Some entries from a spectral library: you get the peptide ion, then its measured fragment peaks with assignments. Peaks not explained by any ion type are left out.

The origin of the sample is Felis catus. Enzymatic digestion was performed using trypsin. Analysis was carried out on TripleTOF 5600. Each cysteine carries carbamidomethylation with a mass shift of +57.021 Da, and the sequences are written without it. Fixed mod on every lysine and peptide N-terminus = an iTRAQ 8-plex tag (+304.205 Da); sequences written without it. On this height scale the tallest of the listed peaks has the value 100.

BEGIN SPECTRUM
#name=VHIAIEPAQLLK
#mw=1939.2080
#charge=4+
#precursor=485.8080
# Peak m/z|I(rel)|ion
1135.684|10|b8
1064.640|17|b7
967.587|32|b6
939.589|19|a6
838.548|22|b5
810.552|16|a5
725.459|79|b4
677.487|10|y3
654.428|29|b3
564.411|27|y2
541.342|81|b2
513.352|12|a2
451.315|87|y1
404.275|100|b1
403.284|10|y4^2+
340.185|12|int IEP
322.187|9|int HIA
297.156|24|int PAQ
271.172|64|b2^2+
110.071|42|imm. H
101.072|13|imm. Q
END SPECTRUM
Posterior probability: 99%

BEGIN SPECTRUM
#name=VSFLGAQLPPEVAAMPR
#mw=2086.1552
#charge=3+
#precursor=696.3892
# Peak m/z|I(rel)|ion
1080.581|20|y10
1007.580|37|b7
967.498|35|y9
879.514|27|b6
870.452|16|y8
852.453|15|y8-18
808.487|81|b5
773.393|21|y7
751.462|50|b4
644.361|72|y6
638.384|100|b3
620.380|32|b3-18
610.380|18|a3
565.298|18|int PPEVAA
545.286|30|y5
494.259|25|int PPEVA
491.306|44|b2
474.249|24|y4
473.305|23|b2-18
468.244|15|int PEVAA
423.223|16|int PPEV
404.279|70|b1
371.173|11|int AAMP
370.204|11|int LGAQ
324.156|18|int PPE
305.210|24|tag ion
272.174|16|y2
255.149|26|y2-17
175.117|32|y1
END SPECTRUM
Posterior probability: 99%

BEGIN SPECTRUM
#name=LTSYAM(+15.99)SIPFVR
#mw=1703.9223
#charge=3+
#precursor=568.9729
# Peak m/z|I(rel)|ion
865.458|16|y7
840.484|17|b5
801.456|24|y7-64
769.440|18|b4
718.432|57|y6
606.385|33|b3
588.359|41|b3-18
519.341|17|b2
518.301|78|y4
501.279|29|y4-17
421.255|24|y3
418.294|58|b1
404.225|13|y3-17
274.186|13|y2
257.164|15|y2-17
175.119|75|y1
158.091|22|y1-17
136.075|100|imm. Y
END SPECTRUM
Posterior probability: 99%

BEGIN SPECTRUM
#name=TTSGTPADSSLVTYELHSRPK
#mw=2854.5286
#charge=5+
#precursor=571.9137
# Peak m/z|I(rel)|ion
1434.812|75|y9
1041.627|23|y6
928.580|41|y5
867.502|16|y12^2+
791.499|30|y4
752.411|21|b5
734.397|17|b5-18
651.354|46|b4
633.339|29|b4-18
594.332|18|b3
576.324|18|b3-18
548.369|64|y2
507.309|30|b2
489.306|15|b2-18
464.779|15|y5^2+
451.325|72|y1
406.258|38|b1
385.171|18|int TPAD
305.210|38|tag ion
274.689|26|y2^2+
136.077|62|imm. Y
110.072|100|imm. H
END SPECTRUM
Posterior probability: 99%